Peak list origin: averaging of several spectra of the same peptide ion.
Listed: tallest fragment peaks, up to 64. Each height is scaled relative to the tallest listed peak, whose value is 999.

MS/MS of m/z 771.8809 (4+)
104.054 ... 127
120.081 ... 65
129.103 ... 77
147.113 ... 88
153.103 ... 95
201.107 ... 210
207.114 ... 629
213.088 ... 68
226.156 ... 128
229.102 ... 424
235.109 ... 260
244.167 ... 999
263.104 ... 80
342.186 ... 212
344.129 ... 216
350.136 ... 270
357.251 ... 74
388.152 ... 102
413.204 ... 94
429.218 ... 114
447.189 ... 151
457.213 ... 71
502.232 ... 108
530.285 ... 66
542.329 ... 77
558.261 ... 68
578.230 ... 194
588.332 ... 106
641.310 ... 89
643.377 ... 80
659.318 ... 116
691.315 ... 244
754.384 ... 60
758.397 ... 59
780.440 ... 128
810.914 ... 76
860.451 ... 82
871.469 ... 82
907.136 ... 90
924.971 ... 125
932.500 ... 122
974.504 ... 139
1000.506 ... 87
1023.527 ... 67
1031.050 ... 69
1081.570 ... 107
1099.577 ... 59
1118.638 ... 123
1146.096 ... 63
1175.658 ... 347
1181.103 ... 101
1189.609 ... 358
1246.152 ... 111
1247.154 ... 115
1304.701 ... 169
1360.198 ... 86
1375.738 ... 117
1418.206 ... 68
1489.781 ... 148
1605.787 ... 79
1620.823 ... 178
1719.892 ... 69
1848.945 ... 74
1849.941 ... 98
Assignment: SFDPM[Oxidation]LSETLVEVMNAEGPQLHTNAIPK 0.65; or SFDPM[Oxidation]ISETLVEVMNAEGPQLHTNAIPK 0.35
Annotated peaks, taking the likeliest candidate:
mz,ion
147.113,y1
244.167,y2
357.251,y3
542.329,y5
643.377,y6
780.440,y7
1118.638,y10
1175.658,y11
588.332,y11 2+
1304.701,y12
1375.738,y13
1489.781,y14
1620.823,y15
810.914,y15 2+
1719.892,y16
860.451,y16 2+
1848.945,y17
924.971,y17 2+
974.504,y18 2+
1031.050,y19 2+
1081.570,y20 2+
1146.096,y21 2+
1189.609,y22 2+
1246.152,y23 2+
235.109,b2
350.136,b3
447.189,b4
129.103,y1-H2O
226.156,y2-H2O
1181.103,y22-NH3 2+
207.114,a2
213.088,DP internal
263.104,FD internal
104.054,imm. M
120.081,imm. F
1849.941,y17 isotope

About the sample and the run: Material from Escherichia coli was analysed. The experiment used HCD for fragmentation.